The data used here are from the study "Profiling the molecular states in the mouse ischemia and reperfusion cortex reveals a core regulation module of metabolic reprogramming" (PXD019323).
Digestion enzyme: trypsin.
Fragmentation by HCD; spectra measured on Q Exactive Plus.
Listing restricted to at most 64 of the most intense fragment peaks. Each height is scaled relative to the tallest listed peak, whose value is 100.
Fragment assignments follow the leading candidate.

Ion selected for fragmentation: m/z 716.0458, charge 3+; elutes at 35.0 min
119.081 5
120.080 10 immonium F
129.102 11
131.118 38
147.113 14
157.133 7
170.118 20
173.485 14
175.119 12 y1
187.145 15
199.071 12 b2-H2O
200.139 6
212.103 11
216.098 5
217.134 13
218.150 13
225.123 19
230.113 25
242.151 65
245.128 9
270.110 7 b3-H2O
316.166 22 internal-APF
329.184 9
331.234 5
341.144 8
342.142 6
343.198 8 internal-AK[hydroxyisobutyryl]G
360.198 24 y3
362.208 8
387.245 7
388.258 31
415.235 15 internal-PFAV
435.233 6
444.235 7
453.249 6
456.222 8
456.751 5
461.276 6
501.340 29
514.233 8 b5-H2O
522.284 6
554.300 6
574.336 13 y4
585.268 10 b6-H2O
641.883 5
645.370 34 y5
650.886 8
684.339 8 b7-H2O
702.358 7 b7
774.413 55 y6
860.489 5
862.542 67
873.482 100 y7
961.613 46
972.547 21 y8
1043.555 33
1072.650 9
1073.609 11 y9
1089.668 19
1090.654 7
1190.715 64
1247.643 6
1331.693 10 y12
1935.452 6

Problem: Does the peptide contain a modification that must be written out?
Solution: Yes. The peptide carries the following: hydroxyisobutyrylation on K17.

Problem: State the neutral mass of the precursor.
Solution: 2145.116 Da, i.e. (m/z − 1.00728) × 3.

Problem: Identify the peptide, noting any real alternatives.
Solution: ESAPFAVIGSNTVVEAK[hydroxyisobutyryl]GQR
Match probability: 0.90

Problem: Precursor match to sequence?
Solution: With a calculated m/z of 716.0428, the error comes to +4.2 ppm.